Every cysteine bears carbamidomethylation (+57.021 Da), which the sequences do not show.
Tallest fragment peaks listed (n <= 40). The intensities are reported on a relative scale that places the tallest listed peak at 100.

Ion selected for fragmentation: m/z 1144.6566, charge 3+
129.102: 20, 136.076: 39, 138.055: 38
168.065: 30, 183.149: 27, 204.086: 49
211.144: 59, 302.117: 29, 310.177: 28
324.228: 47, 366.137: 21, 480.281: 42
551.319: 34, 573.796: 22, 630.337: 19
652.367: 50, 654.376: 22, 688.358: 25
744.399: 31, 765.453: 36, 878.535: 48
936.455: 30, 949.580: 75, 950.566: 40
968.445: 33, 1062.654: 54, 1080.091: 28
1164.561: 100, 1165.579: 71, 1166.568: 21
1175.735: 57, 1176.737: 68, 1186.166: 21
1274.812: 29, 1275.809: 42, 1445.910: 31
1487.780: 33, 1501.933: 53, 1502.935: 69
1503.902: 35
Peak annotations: [(310.177, "y2"), (480.281, "y4"), (551.319, "y5"), (652.367, "y6"), (765.453, "y7"), (878.535, "y8"), (949.580, "y9"), (1062.654, "y10"), (1175.735, "y11"), (1274.812, "y12"), (1501.933, "y15"), (968.445, "b8"), (1164.561, "b10"), (1487.780, "b13"), (744.399, "b13 2+"), (129.102, "y1-H2O"), (183.149, "int. PL-CO"), (211.144, "int. PL"), (324.228, "int. PLI"), (136.076, "Y immonium"), (1176.737, "y11 M+1"), (1275.809, "y12 M+1"), (1502.935, "y15 M+1")]
Assignment: VEPYEVHNPVPLIVGSSIGGLVLLALITAGLYK [strong]
Modifications: none; Calculated mass: 3430.9480 Da; Precursor error: +0.0 ppm; Share of listed intensity explained: 67%; Bond coverage: 14 of 32; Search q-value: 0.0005

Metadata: The sample originates from Mus musculus. Recorded for this sample: genotype: wild type; material: lung; extract: integral membrane fraction (carbonate-extracted); time: adult. The proteins underwent trypsin digestion.